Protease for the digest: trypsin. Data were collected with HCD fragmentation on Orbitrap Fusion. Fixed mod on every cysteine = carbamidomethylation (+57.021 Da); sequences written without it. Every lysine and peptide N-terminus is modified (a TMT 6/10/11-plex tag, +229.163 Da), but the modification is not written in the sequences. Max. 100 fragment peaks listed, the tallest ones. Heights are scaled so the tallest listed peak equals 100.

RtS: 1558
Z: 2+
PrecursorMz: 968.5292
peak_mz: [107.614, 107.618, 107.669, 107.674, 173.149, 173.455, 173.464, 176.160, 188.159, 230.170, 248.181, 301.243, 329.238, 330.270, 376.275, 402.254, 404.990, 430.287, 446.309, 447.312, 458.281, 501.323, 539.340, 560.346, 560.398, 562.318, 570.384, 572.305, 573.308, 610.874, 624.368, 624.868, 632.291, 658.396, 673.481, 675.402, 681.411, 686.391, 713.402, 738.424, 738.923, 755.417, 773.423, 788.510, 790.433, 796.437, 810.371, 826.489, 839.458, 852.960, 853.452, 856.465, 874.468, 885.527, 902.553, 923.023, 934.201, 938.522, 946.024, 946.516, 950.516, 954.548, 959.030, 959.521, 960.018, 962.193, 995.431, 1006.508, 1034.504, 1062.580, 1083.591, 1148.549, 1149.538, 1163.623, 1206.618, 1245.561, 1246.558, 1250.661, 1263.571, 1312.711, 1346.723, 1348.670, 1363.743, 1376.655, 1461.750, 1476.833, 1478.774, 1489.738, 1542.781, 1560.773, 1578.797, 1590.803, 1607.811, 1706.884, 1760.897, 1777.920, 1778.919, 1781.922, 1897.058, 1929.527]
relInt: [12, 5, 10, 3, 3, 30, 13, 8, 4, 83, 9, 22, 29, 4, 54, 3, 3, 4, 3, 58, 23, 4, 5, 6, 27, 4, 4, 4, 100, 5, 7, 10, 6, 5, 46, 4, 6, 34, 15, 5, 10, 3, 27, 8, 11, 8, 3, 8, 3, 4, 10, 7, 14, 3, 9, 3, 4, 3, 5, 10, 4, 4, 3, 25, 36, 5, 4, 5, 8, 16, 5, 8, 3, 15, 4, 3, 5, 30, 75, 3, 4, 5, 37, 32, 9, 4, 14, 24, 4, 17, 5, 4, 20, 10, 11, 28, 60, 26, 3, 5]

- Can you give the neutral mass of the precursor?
  The value is 1935.044 Da, the product of (m/z − 1.00728) and 2.

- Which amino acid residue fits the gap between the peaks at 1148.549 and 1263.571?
  That is a gap of 115.022, so it matches aspartate (D) (residue mass 115.027).

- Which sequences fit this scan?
  VEDLSTCNDLIAK (very strong, 99%)

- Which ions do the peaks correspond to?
  b3 at 573.308, intact tag at 230.170, b9 at 1263.571, y2 at 447.312, y1 at 376.275, y4 at 673.481, y10 at 1363.743, precursor-NH3(2+) at 960.018, b4 at 686.391, b10 at 1376.655, y9 at 1250.661, b1 at 329.238, y3 at 560.398, b5 at 773.423, precursor-H2O(2+) at 959.521, b11 at 1489.738, b2 at 458.281, a1 at 301.243, y12 at 1607.811, b12 at 1560.773, y7 at 1062.580, y8 at 1163.623, b6 at 874.468, y11 at 1478.774, y6 at 902.553, y11-NH3 at 1461.750, y5 at 788.510, b8 at 1148.549, b7 at 1034.504, b6-H2O at 856.465, a4 at 658.396, a7 at 1006.508, a2 at 430.287, y10-NH3 at 1346.723, y6-NH3 at 885.527, b9-H2O at 1245.561, b5-H2O at 755.417

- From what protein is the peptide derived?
  Oxysterol-binding protein 1 (OSBP, P22059), residues 218 to 230.

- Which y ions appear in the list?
  y1, y2, y3, y4, y5, y6, y7, y8, y9, y10, y11 and y12.

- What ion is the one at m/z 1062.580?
  m/z 1062.580: y7, the last 7 residues (CNDLIAK), charge 1+.

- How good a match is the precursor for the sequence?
  The theoretical value, m/z 968.5267, yields a relative error of +2.6 ppm.